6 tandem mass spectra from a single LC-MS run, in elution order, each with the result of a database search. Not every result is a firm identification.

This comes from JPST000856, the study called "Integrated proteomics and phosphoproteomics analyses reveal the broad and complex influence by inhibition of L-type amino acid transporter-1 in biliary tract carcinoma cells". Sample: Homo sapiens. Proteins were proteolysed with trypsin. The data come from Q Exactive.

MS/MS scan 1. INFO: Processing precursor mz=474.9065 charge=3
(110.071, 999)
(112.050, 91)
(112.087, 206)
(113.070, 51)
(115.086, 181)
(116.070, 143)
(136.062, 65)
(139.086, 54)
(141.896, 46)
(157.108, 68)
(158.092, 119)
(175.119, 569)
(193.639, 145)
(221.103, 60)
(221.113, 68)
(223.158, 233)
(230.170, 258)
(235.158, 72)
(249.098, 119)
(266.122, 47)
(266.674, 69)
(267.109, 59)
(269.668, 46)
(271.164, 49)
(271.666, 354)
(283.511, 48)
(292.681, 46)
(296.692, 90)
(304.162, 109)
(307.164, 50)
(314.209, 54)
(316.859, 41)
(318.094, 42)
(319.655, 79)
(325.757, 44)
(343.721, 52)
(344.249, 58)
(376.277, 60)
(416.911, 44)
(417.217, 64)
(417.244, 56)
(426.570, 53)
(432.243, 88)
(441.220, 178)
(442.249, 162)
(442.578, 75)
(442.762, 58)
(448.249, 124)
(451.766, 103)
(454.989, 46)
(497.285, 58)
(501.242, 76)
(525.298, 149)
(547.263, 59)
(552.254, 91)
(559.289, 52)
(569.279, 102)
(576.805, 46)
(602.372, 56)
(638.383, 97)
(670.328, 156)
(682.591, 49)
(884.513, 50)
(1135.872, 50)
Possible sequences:
1) (tmt)-RSS(ph)LTQHER - 80%
2) (tmt)-RS(ph)SLTQHER - 20%
Localization is not certain.
Assignments for the first candidate:
(110.071, 999) Imm-H
(112.050, 91) n/a
(112.087, 206) Imm-R-NH3
(113.070, 51) n/a
(115.086, 181) n/a
(116.070, 143) n/a
(136.062, 65) n/a
(139.086, 54) n/a
(141.896, 46) n/a
(157.108, 68) y1-H2O
(158.092, 119) y1-NH3
(175.119, 569) y1
(193.639, 145) b1++
(221.103, 60) n/a
(221.113, 68) y3++
(223.158, 233) n/a
(230.170, 258) intact tag
(235.158, 72) n/a
(249.098, 119) int. HE-H2O
(266.122, 47) n/a
(266.674, 69) n/a
(267.109, 59) int. HE
(269.668, 46) n/a
(271.164, 49) n/a
(271.666, 354) b3-H3PO4++
(283.511, 48) n/a
(292.681, 46) n/a
(296.692, 90) n/a
(304.162, 109) y2
(307.164, 50) n/a
(314.209, 54) n/a
(316.859, 41) n/a
(318.094, 42) n/a
(319.655, 79) n/a
(325.757, 44) n/a
(343.721, 52) n/a
(344.249, 58) n/a
(376.277, 60) n/a
(416.911, 44) n/a
(417.217, 64) n/a
(417.244, 56) n/a
(426.570, 53) n/a
(432.243, 88) n/a
(441.220, 178) y3
(442.249, 162) parent-H3PO4+++
(442.578, 75) n/a
(442.762, 58) b6-H3PO4++
(448.249, 124) n/a
(451.766, 103) n/a
(454.989, 46) n/a
(497.285, 58) n/a
(501.242, 76) n/a
(525.298, 149) n/a
(547.263, 59) n/a
(552.254, 91) y4-NH3
(559.289, 52) n/a
(569.279, 102) y4
(576.805, 46) n/a
(602.372, 56) n/a
(638.383, 97) n/a
(670.328, 156) y5
(682.591, 49) n/a
(884.513, 50) b6-H3PO4
(1135.872, 50) n/a

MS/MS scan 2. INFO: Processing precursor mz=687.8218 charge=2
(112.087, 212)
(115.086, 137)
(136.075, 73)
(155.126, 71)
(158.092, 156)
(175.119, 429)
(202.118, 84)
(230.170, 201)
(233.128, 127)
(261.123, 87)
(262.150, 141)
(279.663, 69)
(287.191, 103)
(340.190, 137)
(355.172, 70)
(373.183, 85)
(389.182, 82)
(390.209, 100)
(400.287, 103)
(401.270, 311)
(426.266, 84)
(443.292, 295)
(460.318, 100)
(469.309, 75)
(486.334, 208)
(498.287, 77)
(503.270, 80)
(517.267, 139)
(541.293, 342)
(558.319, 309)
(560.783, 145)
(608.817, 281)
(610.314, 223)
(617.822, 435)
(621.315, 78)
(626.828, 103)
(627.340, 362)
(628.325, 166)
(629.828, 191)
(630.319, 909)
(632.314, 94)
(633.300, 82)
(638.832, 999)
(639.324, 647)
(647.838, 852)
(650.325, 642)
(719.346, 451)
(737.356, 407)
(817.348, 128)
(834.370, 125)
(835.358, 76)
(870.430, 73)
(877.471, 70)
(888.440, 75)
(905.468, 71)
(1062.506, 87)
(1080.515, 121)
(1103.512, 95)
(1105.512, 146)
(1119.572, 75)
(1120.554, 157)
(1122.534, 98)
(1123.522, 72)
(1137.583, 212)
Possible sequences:
1) (tmt)-GRDS(ph)PYQSR - 99%
Cleavages seen: 7 of 8
Assignments:
(112.087, 212) Imm-R-NH3
(115.086, 137) n/a
(136.075, 73) Imm-Y
(155.126, 71) n/a
(158.092, 156) y1-NH3
(175.119, 429) y1
(202.118, 84) n/a
(230.170, 201) intact tag
(233.128, 127) n/a
(261.123, 87) n/a
(262.150, 141) y2
(279.663, 69) n/a
(287.191, 103) b1
(340.190, 137) n/a
(355.172, 70) n/a
(373.183, 85) y3-NH3
(389.182, 82) int. PYQ
(390.209, 100) y3
(400.287, 103) n/a
(401.270, 311) n/a
(426.266, 84) b2-NH3
(443.292, 295) b2
(460.318, 100) n/a
(469.309, 75) n/a
(486.334, 208) n/a
(498.287, 77) n/a
(503.270, 80) n/a
(517.267, 139) n/a
(541.293, 342) b3-NH3
(558.319, 309) b3
(560.783, 145) n/a
(608.817, 281) n/a
(610.314, 223) n/a
(617.822, 435) n/a
(621.315, 78) n/a
(626.828, 103) n/a
(627.340, 362) b4-H3PO4
(628.325, 166) n/a
(629.828, 191) n/a
(630.319, 909) n/a
(632.314, 94) y5-H2O
(633.300, 82) y5-NH3
(638.832, 999) parent-H3PO4++
(639.324, 647) n/a
(647.838, 852) n/a
(650.325, 642) y5
(719.346, 451) y6-H3PO4
(737.356, 407) n/a
(817.348, 128) n/a
(834.370, 125) y7-H3PO4
(835.358, 76) n/a
(870.430, 73) n/a
(877.471, 70) n/a
(888.440, 75) n/a
(905.468, 71) n/a
(1062.506, 87) n/a
(1080.515, 121) n/a
(1103.512, 95) n/a
(1105.512, 146) n/a
(1119.572, 75) n/a
(1120.554, 157) n/a
(1122.534, 98) n/a
(1123.522, 72) n/a
(1137.583, 212) n/a

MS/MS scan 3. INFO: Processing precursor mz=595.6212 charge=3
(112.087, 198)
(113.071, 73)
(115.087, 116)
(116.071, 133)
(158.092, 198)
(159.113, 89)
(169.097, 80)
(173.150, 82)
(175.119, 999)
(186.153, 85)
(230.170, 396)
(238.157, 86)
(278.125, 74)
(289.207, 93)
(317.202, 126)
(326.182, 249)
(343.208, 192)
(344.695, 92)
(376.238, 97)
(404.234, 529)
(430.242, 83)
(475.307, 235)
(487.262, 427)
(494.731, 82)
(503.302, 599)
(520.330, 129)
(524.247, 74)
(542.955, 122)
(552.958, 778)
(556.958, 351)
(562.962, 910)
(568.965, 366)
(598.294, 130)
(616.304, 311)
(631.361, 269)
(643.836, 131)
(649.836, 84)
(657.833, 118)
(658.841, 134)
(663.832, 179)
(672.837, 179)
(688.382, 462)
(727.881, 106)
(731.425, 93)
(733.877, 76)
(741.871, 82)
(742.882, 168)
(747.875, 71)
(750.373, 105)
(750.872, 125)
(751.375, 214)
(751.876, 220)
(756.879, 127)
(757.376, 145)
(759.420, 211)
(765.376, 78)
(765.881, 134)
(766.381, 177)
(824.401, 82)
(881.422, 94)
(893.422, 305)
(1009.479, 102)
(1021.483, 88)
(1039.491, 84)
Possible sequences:
1) (tmt)-SSVQGASS(ph)REGSPAR - 60%
2) (tmt)-SSVQGAS(ph)SREGSPAR - 40%
Localization is not certain.
Assignments for the first candidate:
(112.087, 198) Imm-R-NH3
(113.071, 73) n/a
(115.087, 116) n/a
(116.071, 133) n/a
(158.092, 198) y1-NH3
(159.113, 89) n/a
(169.097, 80) int. PA
(173.150, 82) n/a
(175.119, 999) y1
(186.153, 85) n/a
(230.170, 396) intact tag
(238.157, 86) n/a
(278.125, 74) n/a
(289.207, 93) a1
(317.202, 126) b1
(326.182, 249) y3-NH3
(343.208, 192) y3
(344.695, 92) n/a
(376.238, 97) a2
(404.234, 529) b2
(430.242, 83) y4
(475.307, 235) a3
(487.262, 427) y5
(494.731, 82) n/a
(503.302, 599) b3
(520.330, 129) n/a
(524.247, 74) n/a
(542.955, 122) n/a
(552.958, 778) n/a
(556.958, 351) n/a
(562.962, 910) parent-H3PO4+++
(568.965, 366) n/a
(598.294, 130) y6-H2O
(616.304, 311) y6
(631.361, 269) b4
(643.836, 131) n/a
(649.836, 84) n/a
(657.833, 118) n/a
(658.841, 134) n/a
(663.832, 179) n/a
(672.837, 179) b12-H3PO4++
(688.382, 462) b5
(727.881, 106) n/a
(731.425, 93) a6
(733.877, 76) n/a
(741.871, 82) n/a
(742.882, 168) n/a
(747.875, 71) n/a
(750.373, 105) n/a
(750.872, 125) n/a
(751.375, 214) n/a
(751.876, 220) n/a
(756.879, 127) b14-H3PO4++
(757.376, 145) b14-H3PO4++ 13C
(759.420, 211) b6
(765.376, 78) n/a
(765.881, 134) n/a
(766.381, 177) n/a
(824.401, 82) n/a
(881.422, 94) n/a
(893.422, 305) n/a
(1009.479, 102) n/a
(1021.483, 88) n/a
(1039.491, 84) n/a

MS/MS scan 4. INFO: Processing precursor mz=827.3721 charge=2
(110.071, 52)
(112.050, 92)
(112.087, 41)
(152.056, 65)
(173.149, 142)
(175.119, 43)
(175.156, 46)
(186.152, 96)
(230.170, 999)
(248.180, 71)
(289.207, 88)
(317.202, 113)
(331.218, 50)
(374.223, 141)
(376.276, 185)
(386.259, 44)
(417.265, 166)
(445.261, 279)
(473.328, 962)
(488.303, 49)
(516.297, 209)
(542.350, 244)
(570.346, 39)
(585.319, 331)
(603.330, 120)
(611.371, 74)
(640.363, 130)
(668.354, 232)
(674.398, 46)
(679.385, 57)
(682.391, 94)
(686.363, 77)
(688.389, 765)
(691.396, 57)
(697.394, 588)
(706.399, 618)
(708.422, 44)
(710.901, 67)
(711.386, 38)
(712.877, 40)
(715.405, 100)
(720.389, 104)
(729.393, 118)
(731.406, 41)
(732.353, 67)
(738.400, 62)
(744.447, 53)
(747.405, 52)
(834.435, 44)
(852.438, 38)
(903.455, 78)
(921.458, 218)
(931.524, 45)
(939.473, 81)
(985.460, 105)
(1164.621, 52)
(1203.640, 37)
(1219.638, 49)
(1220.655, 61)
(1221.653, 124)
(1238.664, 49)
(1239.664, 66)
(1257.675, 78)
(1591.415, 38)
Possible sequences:
1) (tmt)-SGAASM(ox)PS(ph)S(ph)PK(tmt) - 90%
2) (tmt)-SGAAS(ph)M(ox)PSS(ph)PK(tmt) - 10%
Localization is not certain.
Cleavages seen: 7 of 10
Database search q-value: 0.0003
Assignments for the first candidate:
(110.071, 52) n/a
(112.050, 92) n/a
(112.087, 41) n/a
(152.056, 65) n/a
(173.149, 142) n/a
(175.119, 43) n/a
(175.156, 46) n/a
(186.152, 96) n/a
(230.170, 999) intact tag
(248.180, 71) n/a
(289.207, 88) a1
(317.202, 113) b1
(331.218, 50) n/a
(374.223, 141) b2
(376.276, 185) y1
(386.259, 44) n/a
(417.265, 166) a3
(445.261, 279) b3
(473.328, 962) y2
(488.303, 49) a4
(516.297, 209) b4
(542.350, 244) y3-H3PO4
(570.346, 39) n/a
(585.319, 331) b5-H2O
(603.330, 120) b5
(611.371, 74) n/a
(640.363, 130) n/a
(668.354, 232) n/a
(674.398, 46) n/a
(679.385, 57) n/a
(682.391, 94) n/a
(686.363, 77) b6-CH4SO
(688.389, 765) n/a
(691.396, 57) n/a
(697.394, 588) n/a
(706.399, 618) n/a
(708.422, 44) n/a
(710.901, 67) n/a
(711.386, 38) n/a
(712.877, 40) n/a
(715.405, 100) n/a
(720.389, 104) n/a
(729.393, 118) n/a
(731.406, 41) n/a
(732.353, 67) b6-H2O
(738.400, 62) n/a
(744.447, 53) n/a
(747.405, 52) n/a
(834.435, 44) n/a
(852.438, 38) n/a
(903.455, 78) n/a
(921.458, 218) n/a
(931.524, 45) n/a
(939.473, 81) n/a
(985.460, 105) n/a
(1164.621, 52) n/a
(1203.640, 37) n/a
(1219.638, 49) n/a
(1220.655, 61) n/a
(1221.653, 124) n/a
(1238.664, 49) n/a
(1239.664, 66) n/a
(1257.675, 78) n/a
(1591.415, 38) n/a

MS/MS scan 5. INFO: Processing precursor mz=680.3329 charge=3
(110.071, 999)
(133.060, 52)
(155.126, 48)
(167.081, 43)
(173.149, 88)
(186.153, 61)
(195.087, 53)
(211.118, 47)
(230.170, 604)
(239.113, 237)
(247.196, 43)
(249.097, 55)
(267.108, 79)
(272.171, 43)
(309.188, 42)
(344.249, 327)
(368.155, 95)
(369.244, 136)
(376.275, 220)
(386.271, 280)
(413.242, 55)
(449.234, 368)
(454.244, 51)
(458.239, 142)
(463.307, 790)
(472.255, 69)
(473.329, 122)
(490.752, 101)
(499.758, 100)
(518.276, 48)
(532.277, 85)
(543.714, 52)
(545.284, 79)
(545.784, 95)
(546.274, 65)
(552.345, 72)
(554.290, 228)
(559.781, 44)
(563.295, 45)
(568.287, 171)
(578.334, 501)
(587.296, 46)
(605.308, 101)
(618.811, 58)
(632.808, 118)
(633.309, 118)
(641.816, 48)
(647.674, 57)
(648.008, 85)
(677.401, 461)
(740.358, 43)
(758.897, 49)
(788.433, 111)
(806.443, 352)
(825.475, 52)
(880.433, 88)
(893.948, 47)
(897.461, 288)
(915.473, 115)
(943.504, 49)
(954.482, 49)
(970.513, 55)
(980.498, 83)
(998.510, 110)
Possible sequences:
1) (tmt)-RPS(ph)TEDTHEVDSK(tmt) - 60%
2) (tmt)-RPST(ph)EDTHEVDSK(tmt) - 20%
3) (tmt)-RPSTEDT(ph)HEVDSK(tmt) - 15%
Localization is not certain.
Assignments for the first candidate:
(110.071, 999) Imm-H
(133.060, 52) n/a
(155.126, 48) n/a
(167.081, 43) n/a
(173.149, 88) n/a
(186.153, 61) n/a
(195.087, 53) n/a
(211.118, 47) int. TH-CO
(230.170, 604) intact tag
(239.113, 237) int. TH
(247.196, 43) n/a
(249.097, 55) int. HE-H2O
(267.108, 79) int. HE
(272.171, 43) n/a
(309.188, 42) n/a
(344.249, 327) n/a
(368.155, 95) int. THE
(369.244, 136) n/a
(376.275, 220) y1
(386.271, 280) b1
(413.242, 55) n/a
(449.234, 368) b6-H3PO4++
(454.244, 51) n/a
(458.239, 142) n/a
(463.307, 790) y2
(472.255, 69) y6++
(473.329, 122) n/a
(490.752, 101) n/a
(499.758, 100) b7-H3PO4++
(518.276, 48) n/a
(532.277, 85) n/a
(543.714, 52) n/a
(545.284, 79) n/a
(545.784, 95) n/a
(546.274, 65) n/a
(552.345, 72) b3-H3PO4
(554.290, 228) n/a
(559.781, 44) n/a
(563.295, 45) n/a
(568.287, 171) b8-H3PO4++
(578.334, 501) y3
(587.296, 46) n/a
(605.308, 101) n/a
(618.811, 58) n/a
(632.808, 118) b9-H3PO4++
(633.309, 118) b9-H3PO4++ 13C
(641.816, 48) n/a
(647.674, 57) parent-H3PO4+++
(648.008, 85) parent-H3PO4+++ 13C
(677.401, 461) y4
(740.358, 43) n/a
(758.897, 49) n/a
(788.433, 111) y5-H2O
(806.443, 352) y5
(825.475, 52) n/a
(880.433, 88) n/a
(893.948, 47) n/a
(897.461, 288) b6-H3PO4
(915.473, 115) n/a
(943.504, 49) y6
(954.482, 49) n/a
(970.513, 55) n/a
(980.498, 83) n/a
(998.510, 110) b7-H3PO4

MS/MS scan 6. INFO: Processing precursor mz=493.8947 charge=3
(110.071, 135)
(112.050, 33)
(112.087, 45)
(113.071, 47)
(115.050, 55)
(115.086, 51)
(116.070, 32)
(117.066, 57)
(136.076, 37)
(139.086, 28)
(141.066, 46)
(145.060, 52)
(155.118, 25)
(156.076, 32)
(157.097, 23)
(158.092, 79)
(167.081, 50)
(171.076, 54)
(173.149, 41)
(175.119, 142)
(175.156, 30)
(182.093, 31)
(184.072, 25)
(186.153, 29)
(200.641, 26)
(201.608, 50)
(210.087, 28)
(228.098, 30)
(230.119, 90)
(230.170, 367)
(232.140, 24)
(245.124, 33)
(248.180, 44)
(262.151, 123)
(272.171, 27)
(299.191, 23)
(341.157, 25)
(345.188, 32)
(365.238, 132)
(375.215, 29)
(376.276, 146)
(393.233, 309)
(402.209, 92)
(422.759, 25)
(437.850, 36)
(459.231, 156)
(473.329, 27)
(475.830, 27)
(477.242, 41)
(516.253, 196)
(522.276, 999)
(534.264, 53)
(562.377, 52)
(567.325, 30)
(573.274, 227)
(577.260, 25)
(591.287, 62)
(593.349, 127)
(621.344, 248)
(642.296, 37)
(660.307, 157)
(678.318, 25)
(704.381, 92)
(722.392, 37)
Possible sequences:
1) (tmt)-YEVTSGGGGT(ph)SR - 85%
2) (tmt)-YEVTS(ph)GGGGTSR - 10%
Localization is not certain.
Cleavages seen: 6 of 11
Assignments for the first candidate:
(110.071, 135) n/a
(112.050, 33) n/a
(112.087, 45) Imm-R-NH3
(113.071, 47) n/a
(115.050, 55) int. GG
(115.086, 51) n/a
(116.070, 32) n/a
(117.066, 57) int. SG-CO
(136.076, 37) Imm-Y
(139.086, 28) n/a
(141.066, 46) n/a
(145.060, 52) int. SG
(155.118, 25) n/a
(156.076, 32) n/a
(157.097, 23) n/a
(158.092, 79) y1-NH3
(167.081, 50) n/a
(171.076, 54) n/a
(173.149, 41) n/a
(175.119, 142) y1
(175.156, 30) n/a
(182.093, 31) n/a
(184.072, 25) n/a
(186.153, 29) n/a
(200.641, 26) n/a
(201.608, 50) y4-H3PO4++
(210.087, 28) n/a
(228.098, 30) n/a
(230.119, 90) y5-H3PO4++
(230.170, 367) intact tag
(232.140, 24) n/a
(245.124, 33) y2-NH3
(248.180, 44) n/a
(262.151, 123) y2
(272.171, 27) n/a
(299.191, 23) n/a
(341.157, 25) n/a
(345.188, 32) y3-H3PO4
(365.238, 132) a1
(375.215, 29) n/a
(376.276, 146) n/a
(393.233, 309) b1
(402.209, 92) y4-H3PO4
(422.759, 25) n/a
(437.850, 36) n/a
(459.231, 156) y5-H3PO4
(473.329, 27) n/a
(475.830, 27) n/a
(477.242, 41) n/a
(516.253, 196) y6-H3PO4
(522.276, 999) b2
(534.264, 53) n/a
(562.377, 52) n/a
(567.325, 30) n/a
(573.274, 227) y7-H3PO4
(577.260, 25) n/a
(591.287, 62) n/a
(593.349, 127) a3
(621.344, 248) b3
(642.296, 37) n/a
(660.307, 157) y8-H3PO4
(678.318, 25) n/a
(704.381, 92) b4-H2O
(722.392, 37) b4